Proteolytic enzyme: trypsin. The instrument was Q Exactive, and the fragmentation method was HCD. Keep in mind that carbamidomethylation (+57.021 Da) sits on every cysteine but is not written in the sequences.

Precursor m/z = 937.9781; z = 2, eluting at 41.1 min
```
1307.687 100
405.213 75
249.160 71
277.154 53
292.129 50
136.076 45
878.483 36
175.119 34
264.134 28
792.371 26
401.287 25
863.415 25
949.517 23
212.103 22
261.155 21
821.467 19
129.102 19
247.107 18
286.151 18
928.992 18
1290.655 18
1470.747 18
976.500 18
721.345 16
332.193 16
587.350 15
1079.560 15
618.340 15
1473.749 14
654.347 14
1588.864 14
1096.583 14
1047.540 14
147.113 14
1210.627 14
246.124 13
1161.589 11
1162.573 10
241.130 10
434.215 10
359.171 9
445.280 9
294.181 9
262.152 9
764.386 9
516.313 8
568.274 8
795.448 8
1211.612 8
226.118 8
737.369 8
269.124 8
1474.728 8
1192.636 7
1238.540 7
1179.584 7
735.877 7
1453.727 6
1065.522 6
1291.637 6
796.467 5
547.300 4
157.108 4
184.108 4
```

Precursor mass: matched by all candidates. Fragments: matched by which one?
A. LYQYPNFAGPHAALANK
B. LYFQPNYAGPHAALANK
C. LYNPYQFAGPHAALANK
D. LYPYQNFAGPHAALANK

The peptide is LYQYPNFAGPHAALANK (A). Series b and y, matched ions: 18 for A, 10 for B, 11 for C and 12 for D.

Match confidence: secure, 99%
Ions assigned: 147.11 -> y1, 261.16 -> y2, 332.19 -> y3, 445.28 -> y4, 516.31 -> y5, 587.35 -> y6, 821.47 -> y8, 878.48 -> y9, 949.52 -> y10, 1096.58 -> y11, 1210.63 -> y12, 1307.69 -> y13, 654.35 -> y13^2, 1470.75 -> y14, 735.88 -> y14^2, 277.15 -> b2, 405.21 -> b3, 568.27 -> b4, 129.10 -> y1-18, 1079.56 -> y11-17, 1290.66 -> y13-17, 1453.73 -> y14-17, 249.16 -> a2, 184.11 -> int PN-28, 212.10 -> int PN, 226.12 -> int AGP, 264.13 -> int YQ-28, 292.13 -> int YQ, 359.17 -> int PNF, 136.08 -> immonium Y